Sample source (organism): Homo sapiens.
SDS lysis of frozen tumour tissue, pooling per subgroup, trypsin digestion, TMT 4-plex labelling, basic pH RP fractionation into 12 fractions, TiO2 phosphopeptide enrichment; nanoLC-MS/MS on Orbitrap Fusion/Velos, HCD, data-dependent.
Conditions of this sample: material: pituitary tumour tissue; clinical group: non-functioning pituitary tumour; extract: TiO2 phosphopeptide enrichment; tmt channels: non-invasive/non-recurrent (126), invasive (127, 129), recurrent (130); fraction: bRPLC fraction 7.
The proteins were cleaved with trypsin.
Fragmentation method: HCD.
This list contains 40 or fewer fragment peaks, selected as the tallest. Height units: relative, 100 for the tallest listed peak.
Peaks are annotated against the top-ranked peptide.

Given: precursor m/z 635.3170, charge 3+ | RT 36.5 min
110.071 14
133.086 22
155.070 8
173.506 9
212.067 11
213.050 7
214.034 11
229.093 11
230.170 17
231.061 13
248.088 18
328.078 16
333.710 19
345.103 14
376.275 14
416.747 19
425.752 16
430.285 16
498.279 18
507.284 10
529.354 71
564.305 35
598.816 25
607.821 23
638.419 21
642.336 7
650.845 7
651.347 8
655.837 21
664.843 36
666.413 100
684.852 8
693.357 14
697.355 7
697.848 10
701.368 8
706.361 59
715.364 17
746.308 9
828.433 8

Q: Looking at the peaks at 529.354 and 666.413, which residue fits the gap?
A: Spacing 137.059 -> histidine (H), residue mass 137.059.

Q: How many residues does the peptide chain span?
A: It contains 15 residues.

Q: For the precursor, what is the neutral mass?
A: The calculation (m/z − 1.00728) × 3 returns 1902.929 Da.

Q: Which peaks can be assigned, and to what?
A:
y2 +ND: 248.088
b2 +(tmt)-SI: 430.285
b3 +V: 529.354
b4 +H: 666.413
b4++: 333.710
b6++ +PS: 425.752
b7++ +Y: 507.284
b8++ +N: 564.305
b9++ +S: 607.821
b10++ +N: 664.843
b11++ +T: 715.364
y2-NH3: 231.061
y3-NH3: 345.103
b6-H2O++: 416.747
b7-H2O++: 498.279
b9-H2O++: 598.816
b10-H2O++: 655.837
b11-H2O++: 706.361
a4: 638.419
int(NN): 229.093
H immonium: 110.071
tag ion: 230.170

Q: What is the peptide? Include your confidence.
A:
* (tmt)-SIVHPSYNSNTLNND: 99%

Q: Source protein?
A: Serine protease 1 (PRSS1, P00760, Bos taurus), residues 93 to 107.

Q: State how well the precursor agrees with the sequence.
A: Computed m/z 635.3164, giving +0.9 ppm error.

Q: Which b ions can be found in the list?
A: b2, b3, b4, b6, b7, b8, b9, b10 and b11.